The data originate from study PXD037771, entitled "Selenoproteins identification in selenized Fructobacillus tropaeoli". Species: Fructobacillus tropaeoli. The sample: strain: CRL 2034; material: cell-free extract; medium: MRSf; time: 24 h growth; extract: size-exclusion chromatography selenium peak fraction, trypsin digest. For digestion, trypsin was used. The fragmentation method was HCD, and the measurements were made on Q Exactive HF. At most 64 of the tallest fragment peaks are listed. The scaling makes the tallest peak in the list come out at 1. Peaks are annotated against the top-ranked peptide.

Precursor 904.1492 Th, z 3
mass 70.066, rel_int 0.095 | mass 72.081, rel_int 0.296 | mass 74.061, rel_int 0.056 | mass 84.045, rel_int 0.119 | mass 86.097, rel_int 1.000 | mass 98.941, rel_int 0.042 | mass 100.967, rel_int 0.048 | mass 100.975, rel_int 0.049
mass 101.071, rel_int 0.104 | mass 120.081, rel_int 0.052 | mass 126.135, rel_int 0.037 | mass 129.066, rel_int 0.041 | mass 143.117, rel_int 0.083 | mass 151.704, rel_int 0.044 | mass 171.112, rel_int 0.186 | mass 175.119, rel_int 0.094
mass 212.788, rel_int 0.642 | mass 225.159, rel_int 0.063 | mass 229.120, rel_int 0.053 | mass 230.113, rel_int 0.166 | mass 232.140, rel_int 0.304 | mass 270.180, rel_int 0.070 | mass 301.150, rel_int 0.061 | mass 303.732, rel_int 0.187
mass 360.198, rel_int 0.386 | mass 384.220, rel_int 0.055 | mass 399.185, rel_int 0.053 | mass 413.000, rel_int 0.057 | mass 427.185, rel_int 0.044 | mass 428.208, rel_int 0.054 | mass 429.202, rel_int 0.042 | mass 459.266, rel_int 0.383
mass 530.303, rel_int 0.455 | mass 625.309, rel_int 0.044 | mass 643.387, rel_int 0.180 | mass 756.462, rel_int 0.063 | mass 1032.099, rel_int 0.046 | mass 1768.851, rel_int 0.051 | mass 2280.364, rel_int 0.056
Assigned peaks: immonium V (72.081); immonium T (74.061); immonium E-H2O (84.045); immonium L/I (86.097); immonium Q (101.071); internal GA (129.066); a2 (143.117); b2 (171.112); y1 (175.119); internal LD (229.120); internal TQ (230.113); y2 (232.140); b3 (270.180); internal TQA (301.150); y3 (360.198); b4 (384.220); y4 (459.266); y5 (530.303); y6 (643.387)
Candidates: {"VAVNDELGALEDSLTQALDLLAVQGR": "fairly confident"}
Mods: none; Formula: C116H196N32O42; Theoretical neutral mass: 2709.4185 Da; Intensity explained: 70%; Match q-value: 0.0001; From protein: Ribosomal RNA small subunit methyltransferase H (rsmH, A0ABN9YL86); Location: 213-238; Observed mass: 2709.426 Da